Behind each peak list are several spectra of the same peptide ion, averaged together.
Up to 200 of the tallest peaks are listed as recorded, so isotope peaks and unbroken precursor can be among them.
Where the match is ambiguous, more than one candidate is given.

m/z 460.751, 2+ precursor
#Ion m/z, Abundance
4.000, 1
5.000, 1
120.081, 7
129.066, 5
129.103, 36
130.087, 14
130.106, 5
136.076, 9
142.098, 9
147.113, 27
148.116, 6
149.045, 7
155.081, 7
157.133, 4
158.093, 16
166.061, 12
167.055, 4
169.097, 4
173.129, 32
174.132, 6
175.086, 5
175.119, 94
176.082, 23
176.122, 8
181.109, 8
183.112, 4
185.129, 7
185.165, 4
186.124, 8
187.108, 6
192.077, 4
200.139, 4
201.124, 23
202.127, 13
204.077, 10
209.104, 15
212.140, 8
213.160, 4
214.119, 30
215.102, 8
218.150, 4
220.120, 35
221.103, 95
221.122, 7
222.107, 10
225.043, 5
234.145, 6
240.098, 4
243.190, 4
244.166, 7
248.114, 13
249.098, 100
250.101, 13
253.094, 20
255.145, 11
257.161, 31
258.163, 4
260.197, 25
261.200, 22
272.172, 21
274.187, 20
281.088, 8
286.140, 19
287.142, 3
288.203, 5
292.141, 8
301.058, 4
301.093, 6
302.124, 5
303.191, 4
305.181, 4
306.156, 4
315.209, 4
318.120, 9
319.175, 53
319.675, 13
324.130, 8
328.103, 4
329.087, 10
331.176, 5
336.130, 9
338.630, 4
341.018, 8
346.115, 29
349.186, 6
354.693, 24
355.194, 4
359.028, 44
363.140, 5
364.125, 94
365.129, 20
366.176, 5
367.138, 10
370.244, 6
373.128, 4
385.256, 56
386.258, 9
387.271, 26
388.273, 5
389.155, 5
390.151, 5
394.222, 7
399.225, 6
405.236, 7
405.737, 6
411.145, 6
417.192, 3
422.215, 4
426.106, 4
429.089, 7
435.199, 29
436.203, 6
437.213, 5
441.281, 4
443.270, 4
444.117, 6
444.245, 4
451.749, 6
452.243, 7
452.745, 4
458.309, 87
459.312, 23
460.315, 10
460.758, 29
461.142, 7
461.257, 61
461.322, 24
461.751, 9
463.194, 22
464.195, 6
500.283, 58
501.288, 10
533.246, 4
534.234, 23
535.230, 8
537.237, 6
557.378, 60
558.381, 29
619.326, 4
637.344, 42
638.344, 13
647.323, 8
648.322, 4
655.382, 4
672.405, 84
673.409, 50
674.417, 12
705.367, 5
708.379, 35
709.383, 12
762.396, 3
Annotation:
m/z 157.13: internal-AI-28
m/z 158.09: y1-17
m/z 175.12: y1
m/z 176.12: y1+i
m/z 185.13: internal-AI
m/z 185.17: internal-IV-28
m/z 187.11: internal-DV-28
m/z 213.16: internal-IV
m/z 215.10: internal-DV
m/z 221.10: a2
m/z 222.11: a2+i
m/z 249.10: b2
m/z 250.10: b2+i
m/z 253.09: internal-HD
m/z 257.16: y2-17
m/z 258.16: y2-17+i
m/z 274.19: y2
m/z 286.14: internal-DVA
m/z 287.14: internal-DVA+i
m/z 336.13: a3
m/z 346.12: b3-18
m/z 364.13: b3
m/z 365.13: b3+i
m/z 370.24: y3-17
m/z 387.27: y3
m/z 388.27: y3+i
m/z 399.23: internal-DVAI
m/z 405.24: y7^2
m/z 405.74: y7^2+i
m/z 435.20: a4
m/z 436.20: a4+i
m/z 441.28: y4-17
m/z 451.75: parent-18^2
m/z 452.24: parent-17^2
m/z 452.75: parent-17^2+i
m/z 458.31: y4
m/z 459.31: y4+i
m/z 460.32: y4+2i
m/z 460.76: parent^2
m/z 463.19: b4
m/z 464.20: b4+i
m/z 534.23: b5
m/z 535.23: b5+i
m/z 557.38: y5
m/z 558.38: y5+i
m/z 619.33: a6
m/z 647.32: b6
m/z 648.32: b6+i
m/z 655.38: y6-17
m/z 672.41: y6
m/z 673.41: y6+i
m/z 674.42: y6+2i
Interpretation: Q(pyro)HDVAIVR
Estimated probability: 99%
Modified residues: cyclisation to pyroglutamate on Q1
Monoisotopic mass: 919.4876 Da
Backbone bonds with an ion: 7 of 7
Taxon: Escherichia coli

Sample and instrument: Source species: Escherichia coli. Fragmented by HCD.